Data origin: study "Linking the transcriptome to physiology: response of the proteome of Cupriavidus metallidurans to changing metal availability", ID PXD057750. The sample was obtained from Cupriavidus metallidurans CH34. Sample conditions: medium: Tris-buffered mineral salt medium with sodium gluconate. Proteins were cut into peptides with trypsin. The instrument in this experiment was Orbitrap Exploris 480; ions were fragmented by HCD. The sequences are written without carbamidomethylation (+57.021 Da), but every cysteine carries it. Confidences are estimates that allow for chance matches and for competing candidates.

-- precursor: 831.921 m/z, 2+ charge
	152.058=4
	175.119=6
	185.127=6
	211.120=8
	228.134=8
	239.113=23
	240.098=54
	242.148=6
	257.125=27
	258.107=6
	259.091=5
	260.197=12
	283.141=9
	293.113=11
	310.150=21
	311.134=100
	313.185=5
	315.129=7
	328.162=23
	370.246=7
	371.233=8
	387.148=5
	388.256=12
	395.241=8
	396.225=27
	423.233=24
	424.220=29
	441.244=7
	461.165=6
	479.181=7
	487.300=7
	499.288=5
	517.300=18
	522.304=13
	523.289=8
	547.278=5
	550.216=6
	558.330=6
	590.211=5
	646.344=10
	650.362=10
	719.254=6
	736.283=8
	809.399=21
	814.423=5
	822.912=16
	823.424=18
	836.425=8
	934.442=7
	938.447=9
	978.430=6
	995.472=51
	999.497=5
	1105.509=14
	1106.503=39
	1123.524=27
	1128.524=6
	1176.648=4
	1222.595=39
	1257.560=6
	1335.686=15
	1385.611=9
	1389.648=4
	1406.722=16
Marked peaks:
260.20: y2 +LK
388.26: y3 +Q
517.30: y4 +E
646.34: y5 +E
809.40: y6 +Y
938.45: y7 +E
995.47: y8 +G
1123.52: y9 +Q
1222.60: y10 +V
1335.69: y11 +L
1406.72: y12 +A
257.13: b2 +QQ
328.16: b3 +A
441.24: b4 +L
370.25: y3-H2O
371.23: y3-NH3
499.29: y4-H2O
978.43: y8-NH3
1105.51: y9-H2O
1106.50: y9-NH3
239.11: b2-H2O
240.10: b2-NH3
310.15: b3-H2O
311.13: b3-NH3
423.23: b4-H2O
424.22: b4-NH3
522.30: b5-H2O
523.29: b5-NH3
650.36: b6-H2O
836.43: b8-H2O
999.50: b9-H2O
1128.52: b10-H2O
1257.56: b11-H2O
822.91: precursor-H2O++
185.13: internal-AL
228.13: internal-VQ
242.15: internal-QL
258.11: internal-EQ
259.09: internal-EE
293.11: internal-EY
313.19: internal-QAL
315.13: internal-QGE
387.15: internal-EEQ
479.18: internal-GEYE
550.22: internal-YEEQ
Suggested sequence: QQALVQGEYEEQLK
Posterior probability: 0.99
PTMs: none; Molecular formula: C72H115N19O26; Explained intensity: 83%; Protein's organism: Cupriavidus metallidurans; Order not shown by the fragments: L13-K14